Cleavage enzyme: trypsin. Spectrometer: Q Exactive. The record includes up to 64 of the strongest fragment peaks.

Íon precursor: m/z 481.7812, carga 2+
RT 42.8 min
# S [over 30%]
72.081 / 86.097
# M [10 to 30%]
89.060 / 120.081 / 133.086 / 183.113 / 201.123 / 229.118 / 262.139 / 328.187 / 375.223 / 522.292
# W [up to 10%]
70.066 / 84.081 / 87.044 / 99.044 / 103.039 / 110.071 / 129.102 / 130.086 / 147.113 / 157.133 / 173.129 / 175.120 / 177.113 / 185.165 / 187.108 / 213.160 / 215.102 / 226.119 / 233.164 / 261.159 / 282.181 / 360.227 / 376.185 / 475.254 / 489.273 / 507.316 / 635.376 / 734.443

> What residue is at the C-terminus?
K, lysine.

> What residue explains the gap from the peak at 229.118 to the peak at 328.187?
The residue mass of valine (V) is 99.068, which matches the gap of 99.069.

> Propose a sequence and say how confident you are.
LDVLFLDK (99%)

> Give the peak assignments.
86.10 is L/I immonium, 72.08 is V immonium, 229.12 is b(2), 201.12 is a(2), 262.14 is y(2), 522.29 is y(4), 375.22 is y(3), 328.19 is b(3), 120.08 is F immonium, 635.38 is y(5), 261.16 is LF internal, 147.11 is y(1), 233.16 is LF-CO internal, 129.10 is y(1)-H2O, 215.10 is DV internal, 213.16 is VL internal, 360.23 is VLF internal, 185.17 is VL-CO internal, 84.08 is K-NH3 immonium, 130.09 is y(1)-NH3, 376.19 is FLD internal, 734.44 is y(6), 475.25 is DVLF internal, 489.27 is LFLD internal, 187.11 is DV-CO internal

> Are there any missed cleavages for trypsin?
None were missed.

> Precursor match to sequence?
Referenced to the computed m/z of 481.7815, the error is -0.6 ppm.

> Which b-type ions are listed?
b2 and b3.